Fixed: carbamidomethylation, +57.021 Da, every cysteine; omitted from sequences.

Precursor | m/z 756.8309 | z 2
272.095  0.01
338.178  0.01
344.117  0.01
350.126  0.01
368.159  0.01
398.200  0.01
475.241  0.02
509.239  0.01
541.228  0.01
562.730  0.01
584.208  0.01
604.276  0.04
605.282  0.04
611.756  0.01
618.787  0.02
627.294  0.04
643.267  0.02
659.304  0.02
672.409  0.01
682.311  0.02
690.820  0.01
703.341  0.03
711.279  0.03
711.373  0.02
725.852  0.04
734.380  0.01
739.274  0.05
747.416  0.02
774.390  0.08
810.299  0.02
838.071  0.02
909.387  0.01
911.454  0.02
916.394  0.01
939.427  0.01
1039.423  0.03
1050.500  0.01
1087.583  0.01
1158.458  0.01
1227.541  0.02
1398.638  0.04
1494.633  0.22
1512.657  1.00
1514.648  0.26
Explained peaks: y2 (338.18), y3 (475.24), b7-H2O (584.21), y4 (604.28), y11-NH3++ (618.79), y11++ (627.29), y5 (703.34), a8 (711.28), b8 (739.27), y6 (774.39), b9 (810.30), b10 (909.39), y7 (911.45), b12-NH3 (1158.46), p (1512.66)
Peptide: DGSGGNNHAVEHYR (confidence 99%)
Formula: C61H89N23O23
Calculated mass: 1511.6502 Da
Mass error: -1.9 ppm
Explained intensity: 59%
Bonds covered: 7 of 13
From protein: Ubiquitin carboxyl-terminal hydrolase 5 (Usp5, P56399)
Position in protein: 225-238
Protein's organism: Mus musculus
Peptide ends: one end was not made by the enzyme

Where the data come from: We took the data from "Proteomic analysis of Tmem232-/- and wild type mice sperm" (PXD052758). The sample analysed here came from Mus musculus. Sample details: material: sperm from caudal epididymis; time: 8 weeks old; multiplexed genotypes: Tmem232 knockout and wild type. The enzyme used for digestion was trypsin. The instrument used was timsTOF Pro. Fragment peaks have been charge-reduced to 1+ wherever their charge could be determined.